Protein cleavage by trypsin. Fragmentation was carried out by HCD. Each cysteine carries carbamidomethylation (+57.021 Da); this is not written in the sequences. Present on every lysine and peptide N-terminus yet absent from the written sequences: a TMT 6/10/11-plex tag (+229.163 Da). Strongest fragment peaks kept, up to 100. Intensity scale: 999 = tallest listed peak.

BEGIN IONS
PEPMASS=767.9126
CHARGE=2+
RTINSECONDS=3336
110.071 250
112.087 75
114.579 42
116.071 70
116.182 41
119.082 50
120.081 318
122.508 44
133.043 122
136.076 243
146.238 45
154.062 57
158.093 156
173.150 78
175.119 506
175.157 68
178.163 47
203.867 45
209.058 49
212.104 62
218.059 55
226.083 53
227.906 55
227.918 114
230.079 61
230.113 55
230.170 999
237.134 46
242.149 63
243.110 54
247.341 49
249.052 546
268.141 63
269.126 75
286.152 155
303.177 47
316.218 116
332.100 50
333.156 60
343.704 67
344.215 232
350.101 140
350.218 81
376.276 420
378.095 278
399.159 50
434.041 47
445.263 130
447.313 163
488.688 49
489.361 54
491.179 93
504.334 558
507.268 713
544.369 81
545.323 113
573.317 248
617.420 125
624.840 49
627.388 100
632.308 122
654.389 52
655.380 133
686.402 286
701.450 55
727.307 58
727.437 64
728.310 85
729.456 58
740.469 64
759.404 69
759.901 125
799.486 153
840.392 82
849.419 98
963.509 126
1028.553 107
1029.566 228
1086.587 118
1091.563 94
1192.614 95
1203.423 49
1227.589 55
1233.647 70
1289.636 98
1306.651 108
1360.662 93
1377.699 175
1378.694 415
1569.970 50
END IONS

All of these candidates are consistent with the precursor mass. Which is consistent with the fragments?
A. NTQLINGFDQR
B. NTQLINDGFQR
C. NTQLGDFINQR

Answer: B
A count of matched b and y ions gives 8 for A, 10 for B and 7 for C.

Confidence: almost certain, 99%
Annotated peaks: 112.087 R-NH3 immonium; 120.081 F immonium; 158.093 y1-NH3; 175.119 y1; 230.170 cleaved tag; 286.152 y2-NH3; 303.177 y2; 316.218 a1; 333.156 int(GFQ); 344.215 b1; 445.263 b2; 507.268 y4; 545.323 a3; 573.317 b3; 686.402 b4; 759.404 precursor-NH3++; 759.901 precursor-NH3++ isotope; 799.486 b5; 849.419 y7; 1028.553 b7